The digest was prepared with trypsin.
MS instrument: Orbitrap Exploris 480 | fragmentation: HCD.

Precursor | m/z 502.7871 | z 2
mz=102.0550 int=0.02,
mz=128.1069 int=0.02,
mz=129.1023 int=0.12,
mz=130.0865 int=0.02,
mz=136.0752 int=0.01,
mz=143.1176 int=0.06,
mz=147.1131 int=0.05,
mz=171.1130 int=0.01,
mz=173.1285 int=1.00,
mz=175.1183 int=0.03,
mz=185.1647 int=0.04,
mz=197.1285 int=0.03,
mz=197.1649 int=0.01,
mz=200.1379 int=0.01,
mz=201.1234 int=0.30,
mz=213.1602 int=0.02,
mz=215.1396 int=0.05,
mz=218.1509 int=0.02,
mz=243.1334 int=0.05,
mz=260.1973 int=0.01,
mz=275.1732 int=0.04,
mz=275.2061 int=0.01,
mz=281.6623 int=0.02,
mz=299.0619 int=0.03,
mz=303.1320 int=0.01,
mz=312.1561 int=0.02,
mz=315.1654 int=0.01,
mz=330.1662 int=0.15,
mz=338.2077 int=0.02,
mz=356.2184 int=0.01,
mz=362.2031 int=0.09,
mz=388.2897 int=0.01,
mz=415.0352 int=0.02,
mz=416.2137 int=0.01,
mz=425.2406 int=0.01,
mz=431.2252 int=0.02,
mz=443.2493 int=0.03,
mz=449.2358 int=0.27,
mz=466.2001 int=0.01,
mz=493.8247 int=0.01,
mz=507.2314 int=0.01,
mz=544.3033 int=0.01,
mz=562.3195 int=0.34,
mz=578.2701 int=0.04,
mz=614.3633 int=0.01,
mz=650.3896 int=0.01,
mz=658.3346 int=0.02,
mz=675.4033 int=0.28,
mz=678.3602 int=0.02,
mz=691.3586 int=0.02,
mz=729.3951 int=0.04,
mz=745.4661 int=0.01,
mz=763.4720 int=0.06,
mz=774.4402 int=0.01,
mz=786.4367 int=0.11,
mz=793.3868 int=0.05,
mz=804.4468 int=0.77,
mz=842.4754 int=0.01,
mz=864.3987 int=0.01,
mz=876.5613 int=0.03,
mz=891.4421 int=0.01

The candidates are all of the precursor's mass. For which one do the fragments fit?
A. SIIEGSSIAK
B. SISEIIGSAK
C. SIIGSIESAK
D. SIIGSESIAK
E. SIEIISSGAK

E, that is, SIEIISSGAK. b and y ions matched to peaks: 8 for A, 5 for B, 5 for C, 5 for D and 13 for E.

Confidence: 99%
Peak labels: y1 (147.1131); y2 (218.1509); y3 (275.1732); y4 (362.2031); y5 (449.2358); y6 (562.3195); y6^2 (281.6623); y7 (675.4033); y7^2 (338.2077); y8 (804.4468); b2 (201.1234); b3 (330.1662); b4 (443.2493); y1-H2O (129.1023); y1-NH3 (130.0865); y2-H2O (200.1379); y5-H2O (431.2252); y8-H2O (786.4367); b3-H2O (312.1561); b4-H2O (425.2406); a2 (173.1285); internal IE-CO (215.1396); internal IE (243.1334); internal SSGA (303.1320); internal IEI (356.2184); imm(E) (102.0550)
Looks chimeric with: SINLAMSNR (2+), giving y1 (175.1183); b3 (315.1654); y4 (507.2314); y5 (578.2701); y6 (691.3586)